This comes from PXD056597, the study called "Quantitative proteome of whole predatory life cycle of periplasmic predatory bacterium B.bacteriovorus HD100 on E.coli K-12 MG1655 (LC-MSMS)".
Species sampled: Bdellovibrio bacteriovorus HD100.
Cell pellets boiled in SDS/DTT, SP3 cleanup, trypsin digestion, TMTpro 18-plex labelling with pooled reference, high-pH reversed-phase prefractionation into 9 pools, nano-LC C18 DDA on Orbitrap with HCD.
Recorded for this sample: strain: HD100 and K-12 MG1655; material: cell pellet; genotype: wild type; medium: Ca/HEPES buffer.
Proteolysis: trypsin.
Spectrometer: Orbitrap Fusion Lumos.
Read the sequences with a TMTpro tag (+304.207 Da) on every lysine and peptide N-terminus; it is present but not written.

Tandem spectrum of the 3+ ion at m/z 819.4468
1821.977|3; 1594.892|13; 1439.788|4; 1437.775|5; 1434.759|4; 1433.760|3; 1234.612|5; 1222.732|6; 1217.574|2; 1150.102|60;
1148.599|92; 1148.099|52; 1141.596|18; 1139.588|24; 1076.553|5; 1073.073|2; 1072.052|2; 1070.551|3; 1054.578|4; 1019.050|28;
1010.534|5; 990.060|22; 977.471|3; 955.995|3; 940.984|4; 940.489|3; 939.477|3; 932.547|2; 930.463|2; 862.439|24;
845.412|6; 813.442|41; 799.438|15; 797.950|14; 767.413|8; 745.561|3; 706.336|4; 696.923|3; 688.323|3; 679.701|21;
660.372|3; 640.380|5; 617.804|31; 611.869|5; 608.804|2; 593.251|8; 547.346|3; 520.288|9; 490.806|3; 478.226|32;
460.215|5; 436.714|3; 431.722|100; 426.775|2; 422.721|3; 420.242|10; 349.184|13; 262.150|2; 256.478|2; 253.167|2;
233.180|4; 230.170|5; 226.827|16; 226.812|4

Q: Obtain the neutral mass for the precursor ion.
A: In daltons, 2455.319, from (m/z − 1.00728) × 3.

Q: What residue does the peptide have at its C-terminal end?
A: Residue: arginine (R).

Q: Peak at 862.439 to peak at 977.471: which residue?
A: gap=115.032; residue=aspartate (D); residue mass=115.027

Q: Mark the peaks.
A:
262.150,y2
349.184,y3
478.226,y4
593.251,y5
862.439,y7
431.722,y7²⁺
977.471,y8
1234.612,y11
617.804,y11²⁺
1019.050,y15²⁺
679.701,y15³⁺
420.242,b1
426.775,b2²⁺
490.806,b3²⁺
547.346,b4²⁺
1222.732,b5
611.869,b5²⁺
640.380,b6²⁺
696.923,b7²⁺
1594.892,b9
797.950,b9²⁺
932.547,b11²⁺
990.060,b12²⁺
1054.578,b13²⁺
460.215,y4-H2O
845.412,y7-NH3
422.721,y7-H2O²⁺
1217.574,y11-NH3
608.804,y11-H2O²⁺
1010.534,y15-NH3²⁺
813.442,parent-H2O³⁺

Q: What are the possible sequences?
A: DKQIEGISDIRDESSR (confidence 99%)